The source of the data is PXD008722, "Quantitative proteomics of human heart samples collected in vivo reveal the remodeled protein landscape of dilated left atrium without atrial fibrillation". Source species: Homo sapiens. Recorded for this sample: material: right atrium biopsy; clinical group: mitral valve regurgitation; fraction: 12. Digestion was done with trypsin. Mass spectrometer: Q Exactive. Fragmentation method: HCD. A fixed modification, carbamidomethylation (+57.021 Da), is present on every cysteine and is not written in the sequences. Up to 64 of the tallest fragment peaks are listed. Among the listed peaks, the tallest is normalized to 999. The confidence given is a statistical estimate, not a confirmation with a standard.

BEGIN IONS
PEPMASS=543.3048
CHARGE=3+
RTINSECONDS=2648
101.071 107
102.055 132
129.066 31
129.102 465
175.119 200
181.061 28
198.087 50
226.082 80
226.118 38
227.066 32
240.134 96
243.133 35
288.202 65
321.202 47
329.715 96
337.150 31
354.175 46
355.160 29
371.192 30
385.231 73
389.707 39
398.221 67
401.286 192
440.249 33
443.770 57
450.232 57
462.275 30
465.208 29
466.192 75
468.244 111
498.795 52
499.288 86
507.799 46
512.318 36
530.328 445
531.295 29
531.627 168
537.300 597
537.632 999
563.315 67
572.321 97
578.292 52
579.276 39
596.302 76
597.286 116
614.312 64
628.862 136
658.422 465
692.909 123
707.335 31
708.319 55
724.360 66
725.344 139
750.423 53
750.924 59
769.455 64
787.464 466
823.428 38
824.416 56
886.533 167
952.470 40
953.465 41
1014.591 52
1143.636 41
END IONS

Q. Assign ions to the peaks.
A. y5 = 658.422 | y5²⁺ = 329.715 | y7 = 886.533 | y7²⁺ = 443.770 | y9 = 1014.591 | y9²⁺ = 507.799 | y10 = 1143.636 | y10²⁺ = 572.321 | y11²⁺ = 628.862 | y12²⁺ = 692.909 | y12³⁺ = 462.275 | y13²⁺ = 750.423 | b2 = 129.066 | b6 = 614.312 | y1-H2O = 129.102 | y5-NH3²⁺ = 321.202 | y9-H2O²⁺ = 498.795 | y9-NH3²⁺ = 499.288 | y10-H2O²⁺ = 563.315 | b3-H2O = 226.082 | b4-H2O = 354.175 | b4-NH3 = 355.160 | b5-NH3 = 468.244 | b6-H2O = 596.302 | b6-NH3 = 597.286 | b8-H2O = 724.360 | b8-NH3 = 725.344 | b10-H2O = 952.470 | a2 = 101.071 | prec-H2O³⁺ = 537.300 | prec-NH3³⁺ = 537.632 | internal-IE = 243.133 | internal-IEGA = 371.192 | internal-IREI = 512.318 | imm(E) = 102.055 | y13²⁺+i = 750.924

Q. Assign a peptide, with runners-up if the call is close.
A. GADKIEGAIDIREIK
ID confidence: secure, 99%
Other contenders: none